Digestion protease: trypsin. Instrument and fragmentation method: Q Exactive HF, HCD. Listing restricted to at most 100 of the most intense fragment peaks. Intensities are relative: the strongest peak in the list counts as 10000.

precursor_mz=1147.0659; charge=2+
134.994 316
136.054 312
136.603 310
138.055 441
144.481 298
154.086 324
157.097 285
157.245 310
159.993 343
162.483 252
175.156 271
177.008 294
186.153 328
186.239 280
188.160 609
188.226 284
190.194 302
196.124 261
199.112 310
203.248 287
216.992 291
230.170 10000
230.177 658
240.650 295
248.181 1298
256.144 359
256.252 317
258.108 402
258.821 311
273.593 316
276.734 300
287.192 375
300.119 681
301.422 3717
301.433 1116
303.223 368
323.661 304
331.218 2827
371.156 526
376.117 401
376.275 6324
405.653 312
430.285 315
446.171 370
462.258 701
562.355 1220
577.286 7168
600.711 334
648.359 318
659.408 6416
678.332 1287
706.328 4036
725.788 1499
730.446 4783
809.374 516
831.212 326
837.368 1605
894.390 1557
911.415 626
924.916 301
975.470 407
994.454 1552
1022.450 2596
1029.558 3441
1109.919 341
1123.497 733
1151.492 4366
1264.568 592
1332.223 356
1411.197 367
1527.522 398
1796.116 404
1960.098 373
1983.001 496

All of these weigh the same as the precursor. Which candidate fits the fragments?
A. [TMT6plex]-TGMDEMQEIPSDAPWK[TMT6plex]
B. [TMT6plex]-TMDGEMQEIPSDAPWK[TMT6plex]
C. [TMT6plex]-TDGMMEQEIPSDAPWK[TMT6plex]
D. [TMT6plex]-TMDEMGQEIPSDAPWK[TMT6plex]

D, namely [TMT6plex]-TMDEMGQEIPSDAPWK[TMT6plex]. For the b and y ions, the match counts are 10 for A, 12 for B, 10 for C and 14 for D.

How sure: 0.99
Interpreted peaks: 230.170 is tag ion | 258.108 is internal QE | 300.119 is internal PSD | 303.223 is a1 | 331.218 is b1 | 371.156 is internal PSDA | 376.117 is internal MDE | 376.275 is y1 | 446.171 is internal EMGQ | 462.258 is b2 | 562.355 is y2 | 577.286 is b3 | 659.408 is y3 | 678.332 is a4 | 706.328 is b4 | 730.446 is y4 | 809.374 is a5 | 837.368 is b5 | 894.390 is b6 | 994.454 is a7 | 1022.450 is b7 | 1029.558 is y7 | 1123.497 is a8 | 1151.492 is b8 | 1264.568 is b9